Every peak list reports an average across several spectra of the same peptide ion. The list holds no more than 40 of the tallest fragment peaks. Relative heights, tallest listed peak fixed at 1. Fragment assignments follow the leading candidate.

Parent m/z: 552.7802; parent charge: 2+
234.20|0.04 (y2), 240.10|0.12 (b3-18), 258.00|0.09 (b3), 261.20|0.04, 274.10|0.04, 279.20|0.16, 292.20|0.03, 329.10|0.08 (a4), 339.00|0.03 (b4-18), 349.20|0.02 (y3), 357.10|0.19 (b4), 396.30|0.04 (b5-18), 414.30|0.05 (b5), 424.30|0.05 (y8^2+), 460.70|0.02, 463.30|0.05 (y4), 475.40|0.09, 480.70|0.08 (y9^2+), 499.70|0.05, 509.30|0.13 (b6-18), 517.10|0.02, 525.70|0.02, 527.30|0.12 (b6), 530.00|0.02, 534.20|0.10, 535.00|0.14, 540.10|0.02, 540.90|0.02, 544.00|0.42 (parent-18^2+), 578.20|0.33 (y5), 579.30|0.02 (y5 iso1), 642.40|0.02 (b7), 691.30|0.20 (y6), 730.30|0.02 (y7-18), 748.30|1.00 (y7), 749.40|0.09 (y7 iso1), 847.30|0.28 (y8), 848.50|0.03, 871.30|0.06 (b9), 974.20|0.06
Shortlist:
1. GSIVGIDNDSK (99%)
Formula: C45H77N13O19
Calculated monoisotopic mass: 1103.5459 Da
Intensity explained: 81%
From protein: rRNA biogenesis protein rrp5 (rrp5, O74835)
Taxon: Schizosaccharomyces pombe

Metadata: In terms of species, the sample is from Schizosaccharomyces pombe. Note that fragmentation was by CID. Fragment masses are of low resolution, good to about 0.5 m/z.